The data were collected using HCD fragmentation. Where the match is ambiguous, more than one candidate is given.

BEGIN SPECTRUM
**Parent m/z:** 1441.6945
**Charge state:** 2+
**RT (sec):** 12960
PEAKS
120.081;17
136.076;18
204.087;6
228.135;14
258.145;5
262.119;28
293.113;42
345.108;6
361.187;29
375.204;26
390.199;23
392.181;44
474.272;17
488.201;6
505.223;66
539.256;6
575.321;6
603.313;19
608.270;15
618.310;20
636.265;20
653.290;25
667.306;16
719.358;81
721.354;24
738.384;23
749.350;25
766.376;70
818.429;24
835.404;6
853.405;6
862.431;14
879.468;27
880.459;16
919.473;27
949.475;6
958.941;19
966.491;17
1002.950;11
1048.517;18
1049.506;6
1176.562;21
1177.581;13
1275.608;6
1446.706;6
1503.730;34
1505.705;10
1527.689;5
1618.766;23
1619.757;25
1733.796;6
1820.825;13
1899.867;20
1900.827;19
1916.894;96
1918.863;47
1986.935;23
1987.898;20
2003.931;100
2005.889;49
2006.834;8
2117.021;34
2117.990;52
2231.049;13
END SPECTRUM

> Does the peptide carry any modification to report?
Yes, namely deamidation on N12.

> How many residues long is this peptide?
26 amino acid residues.

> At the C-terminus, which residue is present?
K, lysine.

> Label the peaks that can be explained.
390.199 → y3
505.223 → y4
618.310 → y5
719.358 → y6
818.429 → y7
919.473 → y8
1048.517 → y9
1176.562 → y10
1446.706 → y13
1503.730 → y14
1618.766 → y15
1916.894 → y18
958.941 → y18++
2003.931 → y19
2117.021 → y20
293.113 → b2
392.181 → b3
539.256 → b4
653.290 → b5
766.376 → b6
879.468 → b7
966.491 → b8
258.145 → y2-H2O
488.201 → y4-NH3
1899.867 → y18-NH3
636.265 → b5-NH3
749.350 → b6-NH3
862.431 → b7-NH3
949.475 → b8-NH3
738.384 → a6
228.135 → NI internal
262.119 → FN internal
361.187 → VFN internal
375.204 → FNI internal
474.272 → VFNI internal
120.081 → imm(F)
136.076 → imm(Y)
1619.757 → y15 isotope

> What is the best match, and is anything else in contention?
YEVFNIISPSNN[+0.9840]GGNVQETVTIDNEK [98%]

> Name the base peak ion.
Assignment for m/z 2003.931: y19, i.e. the last 19 residues (SPSNNGGNVQETVTIDNEK), charge 1+.

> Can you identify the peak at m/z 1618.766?
m/z 1618.766 is labelled y15, which refers to the last 15 residues (NGGNVQETVTIDNEK), charge 1+.

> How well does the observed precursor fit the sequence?
The expected m/z is 1441.6882, making the error +4.4 ppm.